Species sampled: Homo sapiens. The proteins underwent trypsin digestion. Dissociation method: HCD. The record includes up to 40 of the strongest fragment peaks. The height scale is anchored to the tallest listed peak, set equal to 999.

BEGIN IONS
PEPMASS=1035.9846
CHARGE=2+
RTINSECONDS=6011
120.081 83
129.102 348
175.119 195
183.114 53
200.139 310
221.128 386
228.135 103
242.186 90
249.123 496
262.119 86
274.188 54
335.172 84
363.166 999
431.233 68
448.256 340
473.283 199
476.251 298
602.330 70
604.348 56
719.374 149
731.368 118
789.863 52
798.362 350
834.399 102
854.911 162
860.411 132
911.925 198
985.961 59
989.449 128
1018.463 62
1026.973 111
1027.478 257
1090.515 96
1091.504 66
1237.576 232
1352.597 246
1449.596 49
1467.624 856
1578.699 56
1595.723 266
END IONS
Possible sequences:
1. TFNIKN[Deamidated]DFTEEEEAQVR (confident)
Mods: deamidation on N6
Molecular formula: C89H135N23O34
Calculated mass: 2069.9542 Da
Mass error: +0.2 ppm
Bonds covered: 13 of 16
Peak identities: imm(F) = 120.081 | y1+ = 175.119 | internal-NI-CO = 200.139 | a2+ = 221.128 | internal-NI = 228.135 | internal-IK = 242.186 | b2+ = 249.123 | internal-FN = 262.119 | y2+ = 274.188 | a3+ = 335.172 | b3+ = 363.166 | a4+ = 448.256 | y4+ = 473.283 | b4+ = 476.251 | y5+ = 602.330 | b5+ = 604.348 | b6+ = 719.374 | y6+ = 731.368 | y13++ = 798.362 | b7+ = 834.399 | y14++ = 854.911 | y7+ = 860.411 | y15++ = 911.925 | y8+ = 989.449 | precursor-H2O++ = 1026.973 | precursor-NH3++ = 1027.478 | y10+ = 1237.576 | y11+ = 1352.597 | y12+ = 1467.624 | y13-NH3+ = 1578.699 | y13+ = 1595.723